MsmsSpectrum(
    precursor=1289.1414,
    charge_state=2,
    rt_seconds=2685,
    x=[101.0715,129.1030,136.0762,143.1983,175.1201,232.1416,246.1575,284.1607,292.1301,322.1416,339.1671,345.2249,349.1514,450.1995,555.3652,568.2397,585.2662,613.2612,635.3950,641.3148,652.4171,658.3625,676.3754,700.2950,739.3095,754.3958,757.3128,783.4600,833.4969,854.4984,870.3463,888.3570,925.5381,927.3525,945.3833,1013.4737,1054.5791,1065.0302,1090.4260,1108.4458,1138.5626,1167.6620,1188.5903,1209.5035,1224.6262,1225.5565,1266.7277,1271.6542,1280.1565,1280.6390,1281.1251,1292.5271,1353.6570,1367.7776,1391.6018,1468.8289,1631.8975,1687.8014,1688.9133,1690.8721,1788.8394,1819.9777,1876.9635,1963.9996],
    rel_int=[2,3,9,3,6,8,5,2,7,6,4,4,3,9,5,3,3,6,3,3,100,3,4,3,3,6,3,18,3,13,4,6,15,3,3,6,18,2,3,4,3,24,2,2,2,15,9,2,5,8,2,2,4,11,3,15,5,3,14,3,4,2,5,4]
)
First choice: TTVFNLITGNYKPDSGDIFFDGR
Est. probability: 99%
Modifications: none
Calculated monoisotopic mass: 2576.2547 Da
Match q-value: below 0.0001
Protein match: Branched-chain amino acid ABC transporter, ATP binding protein (DVU_0715, Q72E64)
Location: 43-65
Species: Nitratidesulfovibrio vulgaris
Measured neutral mass: 2576.268 Da
Ion assignments: 175.1201 [y1+], 232.1416 [y2+], 641.3148 [y5+], 754.3958 [y6+], 1013.4737 [y9+], 1225.5565 [y11+], 1353.6570 [y12+], 1687.8014 [y15+], 1788.8394 [y16+], 1065.0302 [y19++], 1138.5626 [y20++], 676.3754 [b6+], 1224.6262 [b11+], 284.1607 [b3-H2O+], 658.3625 [b6-H2O+], 1690.8721 [b16-H2O+], 1280.1565 [precursor-H2O++], 1280.6390 [precursor-NH3++], 136.0762 [Y immonium]
Further peaks fit a co-eluting peptide: TGYQYSGMGYTTVIEAAMPPLVAR [z=2] - 246.1575 [y2+], 322.1416 [b3+], 345.2249 [y3+], 450.1995 [b4+], 555.3652 [y5+], 652.4171 [y6+], 783.4600 [y7+], 854.4984 [y8+], 925.5381 [y9+], 945.3833 [b9+], 1054.5791 [y10+], 1108.4458 [b10+], 1167.6620 [y11+], 1209.5035 [b11+], 1367.7776 [y13+], 1468.8289 [y14+], 1631.8975 [y15+], 1688.9133 [y16+]

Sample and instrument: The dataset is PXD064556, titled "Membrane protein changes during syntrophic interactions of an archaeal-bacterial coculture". The study's record names Nitratidesulfovibrio vulgaris str. Hildenborough and Methanococcus maripaludis S2. The sample: material: whole cells; medium: CCMA medium, anaerobic, 37 °C; time: stationary phase. Digest: trypsin. Acquisition: HCD on Orbitrap Exploris 480.